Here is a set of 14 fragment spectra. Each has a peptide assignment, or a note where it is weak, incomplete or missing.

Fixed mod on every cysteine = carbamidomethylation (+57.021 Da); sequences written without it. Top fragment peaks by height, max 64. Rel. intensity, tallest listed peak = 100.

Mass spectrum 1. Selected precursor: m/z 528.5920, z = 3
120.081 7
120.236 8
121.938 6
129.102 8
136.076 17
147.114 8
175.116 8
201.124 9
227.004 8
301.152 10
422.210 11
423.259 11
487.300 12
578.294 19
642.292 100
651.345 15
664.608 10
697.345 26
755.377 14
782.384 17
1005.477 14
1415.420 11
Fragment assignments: -
Best hit: no reliable match

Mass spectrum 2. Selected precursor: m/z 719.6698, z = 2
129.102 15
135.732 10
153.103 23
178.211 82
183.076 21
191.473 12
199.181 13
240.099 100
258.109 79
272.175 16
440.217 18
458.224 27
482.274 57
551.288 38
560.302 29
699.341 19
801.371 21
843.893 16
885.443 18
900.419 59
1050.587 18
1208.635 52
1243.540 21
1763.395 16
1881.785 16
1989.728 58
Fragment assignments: -
Best hit: unidentified

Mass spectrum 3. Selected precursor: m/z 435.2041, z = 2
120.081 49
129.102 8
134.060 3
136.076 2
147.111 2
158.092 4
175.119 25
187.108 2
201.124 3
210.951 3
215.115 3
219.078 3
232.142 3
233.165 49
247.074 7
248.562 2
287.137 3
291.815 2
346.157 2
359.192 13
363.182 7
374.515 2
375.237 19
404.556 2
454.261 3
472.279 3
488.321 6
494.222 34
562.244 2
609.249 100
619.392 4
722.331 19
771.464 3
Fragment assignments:
| m/z | ion |
|---|---|
| 175.119 | y1 |
| 232.142 | y2 |
| 363.182 | y3 |
| 494.222 | y4 |
| 609.249 | y5 |
| 722.331 | y6 |
| 158.092 | y1-NH3 |
| 215.115 | y2-NH3 |
| 346.157 | y3-NH3 |
| 233.165 | a2 |
| 219.078 | int(DM-CO) |
| 247.074 | int(DM) |
| 120.081 | F immonium |
Best hit: FIDMMGR (near certain, 98%)

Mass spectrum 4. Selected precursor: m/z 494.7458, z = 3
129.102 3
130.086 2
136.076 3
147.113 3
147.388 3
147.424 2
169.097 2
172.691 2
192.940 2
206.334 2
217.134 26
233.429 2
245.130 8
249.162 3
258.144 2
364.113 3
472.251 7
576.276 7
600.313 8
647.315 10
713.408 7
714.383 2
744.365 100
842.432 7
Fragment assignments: -
Best hit: not identified

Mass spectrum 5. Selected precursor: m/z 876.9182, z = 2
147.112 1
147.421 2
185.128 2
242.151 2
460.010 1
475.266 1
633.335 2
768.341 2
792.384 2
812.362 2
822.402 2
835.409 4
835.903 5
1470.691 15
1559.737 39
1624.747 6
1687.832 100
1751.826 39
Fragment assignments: -
Best hit: not identified

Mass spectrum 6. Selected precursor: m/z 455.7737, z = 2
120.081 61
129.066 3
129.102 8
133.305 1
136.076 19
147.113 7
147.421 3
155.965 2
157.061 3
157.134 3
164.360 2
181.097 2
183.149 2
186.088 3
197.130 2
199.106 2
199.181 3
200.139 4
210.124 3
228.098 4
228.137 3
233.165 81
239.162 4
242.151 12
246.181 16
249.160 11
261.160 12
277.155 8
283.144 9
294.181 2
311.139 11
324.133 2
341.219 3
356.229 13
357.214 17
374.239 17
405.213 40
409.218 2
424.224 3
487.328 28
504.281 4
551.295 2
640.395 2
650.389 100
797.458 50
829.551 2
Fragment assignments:
| m/z | ion |
|---|---|
| 147.113 | y1 |
| 246.181 | y2 |
| 374.239 | y3 |
| 487.328 | y4 |
| 650.389 | y5 |
| 797.458 | y6 |
| 261.160 | b2 |
| 424.224 | b3 |
| 129.102 | y1-H2O |
| 356.229 | y3-H2O |
| 357.214 | y3-NH3 |
| 233.165 | a2 |
| 200.139 | int(QV-CO) |
| 228.137 | int(QV) |
| 242.151 | int(LQ) |
| 249.160 | int(YL-CO) |
| 277.155 | int(YL) |
| 283.144 | int(FY-CO) |
| 311.139 | int(FY) |
| 341.219 | int(LQV) |
| 405.213 | int(YLQ) |
| 504.281 | int(YLQV) |
| 120.081 | F immonium |
| 136.076 | Y immonium |
Best hit: LFYLQVK (very likely, 90%)

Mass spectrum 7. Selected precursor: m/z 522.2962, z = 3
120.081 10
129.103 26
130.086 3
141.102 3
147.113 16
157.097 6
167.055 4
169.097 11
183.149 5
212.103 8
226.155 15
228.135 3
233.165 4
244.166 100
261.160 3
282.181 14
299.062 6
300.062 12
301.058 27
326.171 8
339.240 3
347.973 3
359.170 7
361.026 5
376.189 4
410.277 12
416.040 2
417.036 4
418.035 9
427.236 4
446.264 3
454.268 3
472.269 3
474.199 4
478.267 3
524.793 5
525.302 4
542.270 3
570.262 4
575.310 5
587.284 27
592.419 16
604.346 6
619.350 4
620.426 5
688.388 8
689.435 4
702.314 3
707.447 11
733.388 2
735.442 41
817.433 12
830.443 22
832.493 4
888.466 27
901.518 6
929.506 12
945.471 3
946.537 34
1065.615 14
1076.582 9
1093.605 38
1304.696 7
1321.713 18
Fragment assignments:
| m/z | ion |
|---|---|
| 147.113 | y1 |
| 244.166 | y2 |
| 472.269 | y4 |
| 261.160 | b2 |
| 575.310 | b5 |
| 1093.605 | b9 |
| 1321.713 | b11 |
| 129.103 | y1-H2O |
| 130.086 | y1-NH3 |
| 226.155 | y2-H2O |
| 454.268 | y4-H2O |
| 1076.582 | b9-NH3 |
| 233.165 | a2 |
| 1065.615 | a9 |
| 326.171 | int(LDP) |
| 120.081 | F immonium |
Best hit: FINSIIKNYLDPK (toss-up, 50%); KIYSRRPWYAPK (long shot, 5%); something else (toss-up, 45%)
More than one peptide fits the precursor and some of the fragments.

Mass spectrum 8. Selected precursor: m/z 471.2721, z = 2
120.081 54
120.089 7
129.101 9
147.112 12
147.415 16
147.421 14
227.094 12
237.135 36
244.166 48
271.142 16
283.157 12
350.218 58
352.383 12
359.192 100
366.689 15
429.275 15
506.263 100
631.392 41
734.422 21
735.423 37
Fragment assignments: -
Best hit: no reliable match

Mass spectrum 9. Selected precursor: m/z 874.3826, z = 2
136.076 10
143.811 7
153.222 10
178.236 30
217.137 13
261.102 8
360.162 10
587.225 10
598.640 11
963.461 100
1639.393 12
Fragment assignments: -
Best hit: unassigned

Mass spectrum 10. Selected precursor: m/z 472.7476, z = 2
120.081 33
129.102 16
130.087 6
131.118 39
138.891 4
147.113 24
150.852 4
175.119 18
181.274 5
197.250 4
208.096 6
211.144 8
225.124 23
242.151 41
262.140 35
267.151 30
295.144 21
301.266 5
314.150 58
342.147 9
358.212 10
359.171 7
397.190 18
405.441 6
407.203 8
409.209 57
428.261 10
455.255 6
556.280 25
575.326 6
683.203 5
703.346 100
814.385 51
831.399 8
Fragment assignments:
| m/z | ion |
|---|---|
| 147.113 | y1 |
| 262.140 | y2 |
| 409.209 | y3 |
| 556.280 | y4 |
| 703.346 | y5 |
| 831.399 | y6 |
| 242.151 | b2 |
| 129.102 | y1-H2O |
| 130.087 | y1-NH3 |
| 814.385 | y6-NH3 |
| 407.203 | y6-H2O²⁺ |
| 225.124 | b2-NH3 |
| 267.151 | int(FF-CO) |
| 295.144 | int(FF) |
| 120.081 | F immonium |
Best hit: LQFFFDK (near certain, 98%)

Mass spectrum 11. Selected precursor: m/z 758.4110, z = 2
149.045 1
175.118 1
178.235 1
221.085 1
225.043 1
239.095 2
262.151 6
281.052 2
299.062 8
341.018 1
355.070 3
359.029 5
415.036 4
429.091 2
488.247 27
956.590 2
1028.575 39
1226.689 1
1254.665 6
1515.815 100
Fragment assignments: -
Best hit: unidentified

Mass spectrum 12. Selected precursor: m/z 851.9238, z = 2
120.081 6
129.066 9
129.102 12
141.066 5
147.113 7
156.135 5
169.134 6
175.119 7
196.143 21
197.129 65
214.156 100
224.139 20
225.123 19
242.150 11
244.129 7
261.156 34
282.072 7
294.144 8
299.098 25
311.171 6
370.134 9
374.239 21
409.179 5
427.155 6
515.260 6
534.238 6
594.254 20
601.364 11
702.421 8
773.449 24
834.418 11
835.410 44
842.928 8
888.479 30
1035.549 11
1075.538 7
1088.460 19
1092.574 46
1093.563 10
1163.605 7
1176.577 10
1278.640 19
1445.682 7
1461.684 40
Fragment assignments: -
Best hit: unassigned

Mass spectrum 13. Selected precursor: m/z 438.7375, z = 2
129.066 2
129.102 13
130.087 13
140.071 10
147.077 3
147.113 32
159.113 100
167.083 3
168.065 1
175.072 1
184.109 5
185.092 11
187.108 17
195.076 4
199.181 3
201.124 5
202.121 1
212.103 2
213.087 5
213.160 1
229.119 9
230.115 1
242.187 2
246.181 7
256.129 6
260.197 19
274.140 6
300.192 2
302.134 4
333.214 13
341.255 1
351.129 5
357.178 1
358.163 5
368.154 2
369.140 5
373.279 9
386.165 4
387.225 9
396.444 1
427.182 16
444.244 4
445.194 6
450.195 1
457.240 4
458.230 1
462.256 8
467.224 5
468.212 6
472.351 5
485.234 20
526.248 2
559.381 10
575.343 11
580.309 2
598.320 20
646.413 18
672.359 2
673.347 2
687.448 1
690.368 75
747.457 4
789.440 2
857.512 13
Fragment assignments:
| m/z | ion |
|---|---|
| 147.113 | y1 |
| 246.181 | y2 |
| 333.214 | y3 |
| 462.256 | y4 |
| 575.343 | y5 |
| 690.368 | y6 |
| 789.440 | y7 |
| 187.108 | b2 |
| 302.134 | b3 |
| 129.102 | y1-H2O |
| 130.087 | y1-NH3 |
| 444.244 | y4-H2O |
| 672.359 | y6-H2O |
| 673.347 | y6-NH3 |
| 526.248 | b5-H2O |
| 159.113 | a2 |
| 274.140 | a3 |
| 201.124 | int(DL-CO) |
| 229.119 | int(DL) |
| 358.163 | int(DLE) |
| 445.194 | int(DLES) |
Best hit: SVDLESVK (near certain, 98%)

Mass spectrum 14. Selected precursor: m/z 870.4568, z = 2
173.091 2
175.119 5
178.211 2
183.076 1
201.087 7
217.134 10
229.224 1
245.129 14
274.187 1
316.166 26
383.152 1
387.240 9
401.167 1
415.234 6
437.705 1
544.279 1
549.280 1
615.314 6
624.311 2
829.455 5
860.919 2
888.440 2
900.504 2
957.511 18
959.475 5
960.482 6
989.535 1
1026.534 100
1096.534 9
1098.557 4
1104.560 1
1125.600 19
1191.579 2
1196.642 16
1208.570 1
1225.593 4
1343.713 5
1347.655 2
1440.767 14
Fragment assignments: -
Best hit: no peptide assigned

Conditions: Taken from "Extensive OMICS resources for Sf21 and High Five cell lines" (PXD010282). Species in the dataset: Spodoptera frugiperda and Trichoplusia ni. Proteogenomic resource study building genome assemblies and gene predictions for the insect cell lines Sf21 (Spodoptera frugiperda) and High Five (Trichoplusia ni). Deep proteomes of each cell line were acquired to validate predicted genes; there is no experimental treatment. Peptides were generated by digestion with trypsin. Processing: isotope clusters collapsed and converted to charge 1; other peaks left as measured.